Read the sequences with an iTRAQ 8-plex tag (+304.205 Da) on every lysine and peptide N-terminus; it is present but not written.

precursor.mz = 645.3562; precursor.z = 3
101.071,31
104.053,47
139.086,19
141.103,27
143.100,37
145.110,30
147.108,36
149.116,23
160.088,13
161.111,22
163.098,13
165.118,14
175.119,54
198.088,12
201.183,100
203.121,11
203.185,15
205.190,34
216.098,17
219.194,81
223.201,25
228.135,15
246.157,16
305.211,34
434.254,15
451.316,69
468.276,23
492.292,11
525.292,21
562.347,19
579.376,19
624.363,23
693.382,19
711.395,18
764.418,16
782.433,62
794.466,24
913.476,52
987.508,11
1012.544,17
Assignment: YGVSAMVQSQQK, confident
Modified residues: only the fixed ones; Molecular formula: C70[13C]14H140N22[15N]2O25S; Mass error: -4.4 ppm; Share of listed intensity explained: 43%; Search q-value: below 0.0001; Order not shown by the fragments: S9-Q10
Ion assignments: [(101.071, "imm(Q)"), (104.053, "imm(M)"), (305.211, "cleaved tag"), (451.316, "y1"), (468.276, "b1"), (525.292, "b2"), (562.347, "y2-NH3"), (579.376, "y2"), (624.363, "b3"), (693.382, "b4-H2O"), (711.395, "b4"), (764.418, "b5-H2O"), (782.433, "b5"), (794.466, "y4"), (913.476, "b6"), (1012.544, "b7")]

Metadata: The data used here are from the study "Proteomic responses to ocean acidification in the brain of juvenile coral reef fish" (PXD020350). This sample is of Acanthochromis polyacanthus origin. Sample conditions: material: whole brain; time: juvenile, 5 weeks old; extract: protein, tryptic peptides, SCX fractionated; mixed channels: control and elevated CO2 (short-term, long-term, inter-generational) for sensitive and tolerant parental phenotypes. Protease used: trypsin. What were the spectra measured on? Q Exactive HF.